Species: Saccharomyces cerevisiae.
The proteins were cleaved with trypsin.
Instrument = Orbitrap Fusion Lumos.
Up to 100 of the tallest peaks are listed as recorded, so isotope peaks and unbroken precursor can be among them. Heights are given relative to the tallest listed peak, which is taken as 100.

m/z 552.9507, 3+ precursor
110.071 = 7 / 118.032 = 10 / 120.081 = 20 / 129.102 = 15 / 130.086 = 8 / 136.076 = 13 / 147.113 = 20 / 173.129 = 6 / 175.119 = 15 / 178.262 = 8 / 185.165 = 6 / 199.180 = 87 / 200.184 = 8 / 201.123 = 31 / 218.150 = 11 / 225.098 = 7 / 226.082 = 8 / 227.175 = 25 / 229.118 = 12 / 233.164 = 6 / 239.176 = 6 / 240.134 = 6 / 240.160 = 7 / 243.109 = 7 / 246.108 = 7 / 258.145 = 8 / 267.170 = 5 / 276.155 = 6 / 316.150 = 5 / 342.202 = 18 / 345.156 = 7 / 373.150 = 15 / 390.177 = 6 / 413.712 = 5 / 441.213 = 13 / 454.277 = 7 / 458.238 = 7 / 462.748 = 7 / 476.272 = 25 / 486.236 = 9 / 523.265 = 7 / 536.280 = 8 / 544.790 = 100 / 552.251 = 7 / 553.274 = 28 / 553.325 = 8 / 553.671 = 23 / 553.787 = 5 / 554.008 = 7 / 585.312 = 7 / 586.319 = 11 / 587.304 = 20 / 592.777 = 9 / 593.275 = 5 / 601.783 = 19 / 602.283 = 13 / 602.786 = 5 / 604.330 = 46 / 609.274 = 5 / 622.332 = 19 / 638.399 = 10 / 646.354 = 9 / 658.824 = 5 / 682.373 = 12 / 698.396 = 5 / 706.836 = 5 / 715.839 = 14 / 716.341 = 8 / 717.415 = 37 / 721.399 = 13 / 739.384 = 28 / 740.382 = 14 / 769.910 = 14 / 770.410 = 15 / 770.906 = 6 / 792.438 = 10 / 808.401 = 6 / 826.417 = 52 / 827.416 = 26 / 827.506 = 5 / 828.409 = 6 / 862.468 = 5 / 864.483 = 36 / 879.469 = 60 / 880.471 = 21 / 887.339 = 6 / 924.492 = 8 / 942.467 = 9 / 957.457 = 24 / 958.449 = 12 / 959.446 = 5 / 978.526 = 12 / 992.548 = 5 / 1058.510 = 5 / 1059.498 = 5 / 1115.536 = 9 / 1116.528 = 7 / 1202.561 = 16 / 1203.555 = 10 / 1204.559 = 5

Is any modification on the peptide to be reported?
No modification to report.

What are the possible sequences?
LIDISGTMSGGGNHVAK
Est. probability: 99%

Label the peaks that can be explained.
mz,ion
147.11,y1
218.15,y2
454.28,y4
739.38,y8
826.42,y9
413.71,y9^2
957.46,y10
1058.51,y11
1115.54,y12
1202.56,y13
601.78,y13^2
715.84,y15^2
227.18,b2
342.20,b3
129.10,y1-18
130.09,y1-17
201.12,y2-17
808.40,y9-18
592.78,y13-18^2
706.84,y15-18^2
199.18,a2
240.13,int(ISG-18)
246.11,int(SGT)
258.15,int(ISG)
316.15,int(DIS)
110.07,immonium H
200.18,a2 isotope
593.28,y13-18^2 isotope
602.28,y13^2 isotope
602.79,y13^2 2nd isotope
716.34,y15^2 isotope
740.38,y8 isotope
827.42,y9 isotope
1203.56,y13 isotope
1204.56,y13 2nd isotope

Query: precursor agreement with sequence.
m/z calculated: 552.9506. Resulting error: +0.1 ppm.

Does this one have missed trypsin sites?
The peptide contains none.

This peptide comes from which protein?
Structural maintenance of chromosomes protein 4 (SMC4, Q12267), residues 814 to 830.